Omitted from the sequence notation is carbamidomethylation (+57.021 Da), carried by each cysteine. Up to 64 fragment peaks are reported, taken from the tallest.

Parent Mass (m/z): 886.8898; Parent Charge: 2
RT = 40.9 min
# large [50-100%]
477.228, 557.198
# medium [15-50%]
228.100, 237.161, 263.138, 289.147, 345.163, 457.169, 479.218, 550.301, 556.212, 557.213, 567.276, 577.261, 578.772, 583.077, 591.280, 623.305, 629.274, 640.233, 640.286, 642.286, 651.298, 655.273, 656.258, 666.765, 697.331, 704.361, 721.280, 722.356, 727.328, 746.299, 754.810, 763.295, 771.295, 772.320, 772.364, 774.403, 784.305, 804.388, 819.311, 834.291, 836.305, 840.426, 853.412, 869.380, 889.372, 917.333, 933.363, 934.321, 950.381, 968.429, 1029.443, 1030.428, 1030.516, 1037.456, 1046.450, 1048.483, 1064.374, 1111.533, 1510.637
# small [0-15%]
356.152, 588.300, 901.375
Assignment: VDYDYNYLSYSTGVN - moderate
Neutral mass: 1771.765 Da
What each peak is:
y5 477.228
b7 933.363
y7 727.328
b8 1046.450
y6 640.286
y3 289.147
b5 656.258
y8 840.426

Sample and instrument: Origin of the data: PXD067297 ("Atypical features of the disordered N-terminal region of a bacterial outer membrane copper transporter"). Sample organism: Caulobacter vibrioides NA1000. Experimental condition: strain: NA1000; medium: PYE. The peptides come from proteins digested with trypsin. The instrument used was timsTOF Pro.